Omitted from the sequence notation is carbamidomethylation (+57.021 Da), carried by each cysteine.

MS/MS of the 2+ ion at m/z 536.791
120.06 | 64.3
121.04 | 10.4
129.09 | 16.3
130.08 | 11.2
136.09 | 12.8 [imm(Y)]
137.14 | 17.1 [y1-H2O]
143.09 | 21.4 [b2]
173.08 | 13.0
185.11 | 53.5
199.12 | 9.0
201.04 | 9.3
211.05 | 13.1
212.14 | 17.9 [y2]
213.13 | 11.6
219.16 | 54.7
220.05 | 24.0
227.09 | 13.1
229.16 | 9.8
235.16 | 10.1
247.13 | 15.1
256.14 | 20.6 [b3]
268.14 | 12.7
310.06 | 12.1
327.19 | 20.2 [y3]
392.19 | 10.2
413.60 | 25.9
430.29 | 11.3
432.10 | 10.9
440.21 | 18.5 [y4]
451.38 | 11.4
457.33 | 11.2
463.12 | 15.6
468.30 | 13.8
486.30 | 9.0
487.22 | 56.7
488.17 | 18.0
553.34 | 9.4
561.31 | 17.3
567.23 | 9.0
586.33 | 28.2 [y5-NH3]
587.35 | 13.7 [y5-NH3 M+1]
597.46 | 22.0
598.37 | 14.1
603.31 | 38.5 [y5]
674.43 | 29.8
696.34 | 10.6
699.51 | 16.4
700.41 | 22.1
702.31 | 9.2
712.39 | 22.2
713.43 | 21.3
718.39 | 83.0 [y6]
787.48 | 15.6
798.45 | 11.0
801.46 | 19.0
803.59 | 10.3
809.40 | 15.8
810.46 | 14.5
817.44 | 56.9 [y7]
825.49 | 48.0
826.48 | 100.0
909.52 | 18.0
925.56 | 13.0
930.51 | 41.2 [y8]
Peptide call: AALVDYLDGK[Label:13C(6)15N(2)]
Confidence in the match: 99%
Chemical formula: C42[13C]6H77N9[15N]2O16; Matched intensity: 28%; Protein: Superkiller complex protein 3 (SKIC3, Q6PGP7); Taxon: Homo sapiens; Observed mass: 1071.567 Da; Order not fixed by the main ion series: G9-K10

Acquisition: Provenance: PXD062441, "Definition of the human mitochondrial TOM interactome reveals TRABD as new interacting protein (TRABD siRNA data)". Sample species: Homo sapiens. Sample conditions: strain: HEK293 Flp-In T-REx; material: whole cell lysate; medium: SILAC DMEM high glucose with 10% dialyzed FBS; time: 72 h after siRNA transfection; silac mix: TRABD siRNA versus non-targeting siRNA. The digestion used trypsin. Which instrument and fragmentation? Orbitrap Ascend and HCD. Fragment tolerance: 0.5 m/z.